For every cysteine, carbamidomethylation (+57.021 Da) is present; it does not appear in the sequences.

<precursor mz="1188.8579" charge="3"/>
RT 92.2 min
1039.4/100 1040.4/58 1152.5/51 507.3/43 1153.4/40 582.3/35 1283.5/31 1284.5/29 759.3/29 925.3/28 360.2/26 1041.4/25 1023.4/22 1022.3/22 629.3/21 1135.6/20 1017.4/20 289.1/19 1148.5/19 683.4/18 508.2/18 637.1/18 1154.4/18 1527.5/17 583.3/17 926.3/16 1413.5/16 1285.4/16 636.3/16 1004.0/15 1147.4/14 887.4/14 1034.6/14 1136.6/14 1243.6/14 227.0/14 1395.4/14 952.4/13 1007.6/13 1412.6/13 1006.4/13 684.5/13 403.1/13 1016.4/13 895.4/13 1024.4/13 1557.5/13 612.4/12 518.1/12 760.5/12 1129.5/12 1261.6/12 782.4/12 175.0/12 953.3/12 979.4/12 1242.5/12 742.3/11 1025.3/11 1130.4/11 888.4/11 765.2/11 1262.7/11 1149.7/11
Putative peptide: QFSGPEIQFLLSCSEADENEMINCEEFANR
ID confidence: probable, 90%
Other contenders: none found
Formula: C150H226N40O55S3; Monoisotopic mass: 3563.5279 Da; Intensity explained: 58%; Source protein: Ryanodine receptor 1 (RYR1, P21817); Protein positions: 4101-4130; Species: Homo sapiens; Measured neutral mass: 3563.552 Da
Fragment ions:
175.0 y1
289.1 y2
360.2 y3
403.1 b4-NH3
507.3 y4
508.2 y4 M+1
629.3 b6-NH3
636.3 y5
742.3 b7-NH3
759.3 b7
760.5 b7 M+1
887.4 b8
925.3 y7
926.3 y7 M+1
1016.4 b9-H2O
1017.4 b9-NH3
1022.3 y8-NH3
1034.6 b9
1039.4 y8
1040.4 y8 M+1
1129.5 b10-H2O
1147.4 b10
1152.5 y9
1153.4 y9 M+1
1242.5 b11-H2O
1243.6 b11-NH3
1283.5 y10
1284.5 y10 M+1
1412.6 y11

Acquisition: Sample origin: Homo sapiens. Sample conditions: material: skeletal muscle biopsy; clinical group: healthy (no neuromuscular disorder); extract: whole tissue protein lysate, tryptic digest. The protease used was trypsin. The spectra come from Orbitrap Fusion Lumos, and fragmentation was by HCD. Fragment tolerance: 0.5 m/z.